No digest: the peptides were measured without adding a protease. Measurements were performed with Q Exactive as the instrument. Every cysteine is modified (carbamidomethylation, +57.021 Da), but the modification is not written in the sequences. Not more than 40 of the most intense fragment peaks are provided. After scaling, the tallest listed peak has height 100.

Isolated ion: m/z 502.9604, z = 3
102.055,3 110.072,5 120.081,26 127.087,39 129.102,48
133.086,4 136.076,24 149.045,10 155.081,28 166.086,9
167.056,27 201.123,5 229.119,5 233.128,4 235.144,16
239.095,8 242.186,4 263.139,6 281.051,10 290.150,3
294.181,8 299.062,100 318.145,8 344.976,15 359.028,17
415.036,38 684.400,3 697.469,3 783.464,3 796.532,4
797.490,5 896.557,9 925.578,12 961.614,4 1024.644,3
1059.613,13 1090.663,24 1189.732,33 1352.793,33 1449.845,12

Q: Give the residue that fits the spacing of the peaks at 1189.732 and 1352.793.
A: Delta = 163.061; match: tyrosine (Y) (residue mass 163.063).

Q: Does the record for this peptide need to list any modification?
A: No modification to report.

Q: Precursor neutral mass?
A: Subtract 1.00728 from the m/z and multiply the result by 3: 1505.859 Da.

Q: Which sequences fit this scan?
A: GPYVEVVRTVLKF [99%]

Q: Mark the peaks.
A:
- 166.086: y1
- 294.181: y2
- 961.614: y8
- 1090.663: y9
- 1189.732: y10
- 1352.793: y11
- 1449.845: y12
- 155.081: b2
- 318.145: b3
- 127.087: a2
- 290.150: a3
- 102.055: imm E
- 120.081: imm F
- 136.076: imm Y